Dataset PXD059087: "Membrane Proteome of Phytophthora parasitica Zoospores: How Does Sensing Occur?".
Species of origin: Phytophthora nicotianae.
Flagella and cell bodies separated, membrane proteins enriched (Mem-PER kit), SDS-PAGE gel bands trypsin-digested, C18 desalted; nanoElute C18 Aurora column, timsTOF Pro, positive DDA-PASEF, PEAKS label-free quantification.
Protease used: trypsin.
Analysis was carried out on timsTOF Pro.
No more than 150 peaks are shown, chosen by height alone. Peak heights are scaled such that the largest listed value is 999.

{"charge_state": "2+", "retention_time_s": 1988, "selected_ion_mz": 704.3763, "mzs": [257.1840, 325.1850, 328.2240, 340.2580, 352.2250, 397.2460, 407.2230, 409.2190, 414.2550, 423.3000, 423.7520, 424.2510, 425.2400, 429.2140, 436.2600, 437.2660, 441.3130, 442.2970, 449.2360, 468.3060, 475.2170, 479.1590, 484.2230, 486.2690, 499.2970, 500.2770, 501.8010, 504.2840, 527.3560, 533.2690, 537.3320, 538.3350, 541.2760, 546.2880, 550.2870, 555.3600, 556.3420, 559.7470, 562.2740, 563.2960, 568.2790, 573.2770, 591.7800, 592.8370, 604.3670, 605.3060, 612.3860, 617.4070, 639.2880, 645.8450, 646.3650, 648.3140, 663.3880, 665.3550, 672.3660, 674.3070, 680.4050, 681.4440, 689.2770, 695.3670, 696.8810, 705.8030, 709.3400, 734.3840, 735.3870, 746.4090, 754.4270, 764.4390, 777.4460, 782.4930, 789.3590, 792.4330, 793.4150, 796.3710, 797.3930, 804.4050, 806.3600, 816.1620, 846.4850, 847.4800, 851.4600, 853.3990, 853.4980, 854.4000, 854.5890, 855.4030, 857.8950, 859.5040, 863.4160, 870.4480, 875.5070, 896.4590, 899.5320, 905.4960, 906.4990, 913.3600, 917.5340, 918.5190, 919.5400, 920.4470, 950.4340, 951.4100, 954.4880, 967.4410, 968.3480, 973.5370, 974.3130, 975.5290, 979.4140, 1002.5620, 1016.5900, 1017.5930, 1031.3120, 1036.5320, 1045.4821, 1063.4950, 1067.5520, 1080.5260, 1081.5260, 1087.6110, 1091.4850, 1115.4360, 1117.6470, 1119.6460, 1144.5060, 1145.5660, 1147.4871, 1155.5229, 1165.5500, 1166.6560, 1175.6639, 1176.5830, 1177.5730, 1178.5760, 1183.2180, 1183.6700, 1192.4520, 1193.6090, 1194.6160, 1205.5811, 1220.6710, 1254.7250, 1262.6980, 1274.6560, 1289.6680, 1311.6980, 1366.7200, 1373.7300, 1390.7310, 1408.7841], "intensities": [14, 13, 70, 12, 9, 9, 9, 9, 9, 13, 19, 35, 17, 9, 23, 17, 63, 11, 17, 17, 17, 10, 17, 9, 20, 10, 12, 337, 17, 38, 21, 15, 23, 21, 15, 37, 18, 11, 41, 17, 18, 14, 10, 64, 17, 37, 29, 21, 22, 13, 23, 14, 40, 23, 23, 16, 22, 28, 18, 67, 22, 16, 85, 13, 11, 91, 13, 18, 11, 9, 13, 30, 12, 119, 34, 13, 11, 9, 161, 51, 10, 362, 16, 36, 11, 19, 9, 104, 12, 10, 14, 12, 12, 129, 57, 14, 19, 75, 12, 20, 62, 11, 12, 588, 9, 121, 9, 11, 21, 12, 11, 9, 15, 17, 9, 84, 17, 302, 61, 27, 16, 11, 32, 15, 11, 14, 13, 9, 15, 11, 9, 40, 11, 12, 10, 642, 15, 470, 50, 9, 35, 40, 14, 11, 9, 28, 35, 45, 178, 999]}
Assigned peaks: 328.22 [b3], 340.26 [internal ILL], 423.30 [b4-H2O], 441.31 [b4], 475.22 [y8-H2O 2+], 484.22 [y8 2+], 562.27 [y4], 695.37 [p-H2O 2+], 709.34 [y5], 796.37 [y6], 846.49 [b8], 853.40 [y7], 854.40 [y7 13C], 855.40 [y7 13C2], 967.44 [y8], 1063.50 [y9-NH3], 1080.53 [y9], 1081.53 [y9 13C], 1176.58 [y10-NH3], 1193.61 [y10], 1194.62 [y10 13C], 1289.67 [y11-NH3]
Assignment: TILLNGSFNWSR, probability 0.99
Calculated mass: 1406.7306 Da
Mass error: +5.3 ppm
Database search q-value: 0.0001
Residues whose order the peaks leave open: T1-I2, N9-R12
Looks chimeric with: GPAPLNLEIPPYK (2+), giving 436.26 [b5], 504.28 [y4], 663.39 [b7], 746.41 [y6], 792.43 [b8], 973.54 [y8], 1002.56 [b10], 1183.67 [y10]